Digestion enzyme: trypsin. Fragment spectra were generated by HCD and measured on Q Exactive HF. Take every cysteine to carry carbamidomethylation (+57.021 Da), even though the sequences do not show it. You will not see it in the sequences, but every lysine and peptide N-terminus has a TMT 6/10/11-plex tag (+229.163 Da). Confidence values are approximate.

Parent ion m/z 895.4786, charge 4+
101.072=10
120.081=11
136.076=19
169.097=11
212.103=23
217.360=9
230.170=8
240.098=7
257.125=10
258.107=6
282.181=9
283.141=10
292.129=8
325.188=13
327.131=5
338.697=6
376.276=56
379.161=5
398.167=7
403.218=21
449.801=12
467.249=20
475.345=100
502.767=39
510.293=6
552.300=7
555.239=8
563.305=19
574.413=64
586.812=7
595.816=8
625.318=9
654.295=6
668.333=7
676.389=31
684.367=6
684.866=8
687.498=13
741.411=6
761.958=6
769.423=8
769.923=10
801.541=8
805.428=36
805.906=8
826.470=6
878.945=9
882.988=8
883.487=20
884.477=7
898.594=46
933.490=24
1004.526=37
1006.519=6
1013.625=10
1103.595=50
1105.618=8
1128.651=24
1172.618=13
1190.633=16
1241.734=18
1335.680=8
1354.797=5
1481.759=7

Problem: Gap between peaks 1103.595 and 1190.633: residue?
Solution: A gap of 87.038 fits serine (S), residue mass 87.032.

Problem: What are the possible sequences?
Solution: DAFLEQAVSYQQFADNPAIIDDPNLVVK (confidence 99%)

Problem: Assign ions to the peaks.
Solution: y1 +K (376.276), y2 +V (475.345), y3 +V (574.413), y4 +L (687.498), y5 +N (801.541), y6 +P (898.594), y6++ (449.801), y7 +D (1013.625), y8 +D (1128.651), y9 +I (1241.734), y12++ +PAI (761.958), b3 +DAF (563.305), b4 +L (676.389), b5 +E (805.428), b6 +Q (933.490), b7 +A (1004.526), b8 +V (1103.595), b9 +S (1190.633), b11 +YQ (1481.759), b9-H2O (1172.618), b10-H2O (1335.680), int. PA (169.097), int. NP (212.103), int. EQ-H2O (240.098), int. QQ (257.125), int. EQ (258.107), int. PAI (282.181), int. NPA (283.141), int. YQ (292.129), int. PNL (325.188), int. DNP (327.131), int. SYQ (379.161), int. ADNP (398.167), int. PAIID (510.293), int. PAIIDD (625.318), imm. Q (101.072), imm. F (120.081), imm. Y (136.076), cleaved tag (230.170)

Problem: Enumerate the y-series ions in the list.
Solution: y1, y2, y3, y4, y5, y6, y7, y8, y9 and y12.

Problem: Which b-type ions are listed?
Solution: b3, b4, b5, b6, b7, b8, b9 and b11.

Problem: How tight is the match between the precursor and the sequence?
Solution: We calculate m/z 895.4750, so the error is +4.0 ppm.

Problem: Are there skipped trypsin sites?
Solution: No missed sites.